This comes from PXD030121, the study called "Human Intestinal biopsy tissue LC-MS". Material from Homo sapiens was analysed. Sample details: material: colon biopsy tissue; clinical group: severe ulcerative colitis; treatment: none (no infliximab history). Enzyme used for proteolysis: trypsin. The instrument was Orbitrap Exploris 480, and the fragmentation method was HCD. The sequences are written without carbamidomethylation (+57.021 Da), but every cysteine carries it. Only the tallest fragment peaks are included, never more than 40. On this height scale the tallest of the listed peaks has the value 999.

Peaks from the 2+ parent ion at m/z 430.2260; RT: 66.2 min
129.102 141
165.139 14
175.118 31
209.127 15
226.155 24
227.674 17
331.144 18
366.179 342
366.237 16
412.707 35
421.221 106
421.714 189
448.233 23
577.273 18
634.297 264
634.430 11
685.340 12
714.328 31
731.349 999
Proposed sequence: KPGGSSGGGR (85%)
Theoretical neutral mass: 858.4308 Da
Error: +7.8 ppm
Explained intensity: 88%
Cleavages seen: 4 of 9
Protein match: Solute carrier organic anion transporter family member 3A1 (SLCO3A1, Q9UIG8)
Explained peaks: y9 = 731.35, y9++ = 366.18, y8 = 634.30, prec-NH3++ = 421.71, prec-H2O++ = 421.22, y9-NH3 = 714.33, y1 = 175.12, b2 = 226.16, y7 = 577.27, b2-NH3 = 209.13, b9 = 685.34